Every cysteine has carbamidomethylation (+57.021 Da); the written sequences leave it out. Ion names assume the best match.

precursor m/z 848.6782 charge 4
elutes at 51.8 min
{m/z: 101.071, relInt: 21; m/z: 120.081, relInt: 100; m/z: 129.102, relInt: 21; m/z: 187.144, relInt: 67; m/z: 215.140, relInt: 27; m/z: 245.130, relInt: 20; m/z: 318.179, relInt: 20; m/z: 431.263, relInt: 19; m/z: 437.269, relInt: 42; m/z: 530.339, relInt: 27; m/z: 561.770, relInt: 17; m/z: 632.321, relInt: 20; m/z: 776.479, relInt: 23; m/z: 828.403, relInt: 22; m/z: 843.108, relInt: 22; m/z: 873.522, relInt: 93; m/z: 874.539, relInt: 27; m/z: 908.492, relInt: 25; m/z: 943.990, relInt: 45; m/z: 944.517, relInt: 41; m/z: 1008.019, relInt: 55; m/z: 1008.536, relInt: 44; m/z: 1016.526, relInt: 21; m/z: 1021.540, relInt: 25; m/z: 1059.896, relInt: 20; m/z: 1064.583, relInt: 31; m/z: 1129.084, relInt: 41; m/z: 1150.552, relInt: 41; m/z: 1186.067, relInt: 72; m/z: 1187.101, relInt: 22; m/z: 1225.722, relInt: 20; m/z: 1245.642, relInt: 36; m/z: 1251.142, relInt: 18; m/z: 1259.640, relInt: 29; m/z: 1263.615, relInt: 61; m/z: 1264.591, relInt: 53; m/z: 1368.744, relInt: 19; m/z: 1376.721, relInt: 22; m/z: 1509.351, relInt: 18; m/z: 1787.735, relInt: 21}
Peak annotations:
immonium Q 101.071
immonium F 120.081
y1-H2O 129.102
a2 187.144
b2 215.140
int. FP 245.130
y3 318.179
y4 431.263
y8++ 437.269
y5 530.339
y7 776.479
y8 873.522
y17++ 943.990
y18++ 1008.019
y19++ 1064.583
b20++ 1186.067
y11-H2O 1245.642
b10 1263.615
Candidates, best first:
- TLDSWRDEFLIQASPRDPENFPFVVLGNK as its M+1 isotope | high
Calculated monoisotopic mass: 3389.7044 Da
Bond coverage: 10 of 28
Source protein: Ras-related protein Rab-7a (RAB7A, P51149)
Position in protein: 98-126
Order not fixed by the main ion series: T1-L2, D3-L10, A13-N20, F23-V24, G27-K29

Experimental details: The sample was obtained from Homo sapiens. The peptides come from proteins digested with trypsin. Fragmentation | HCD.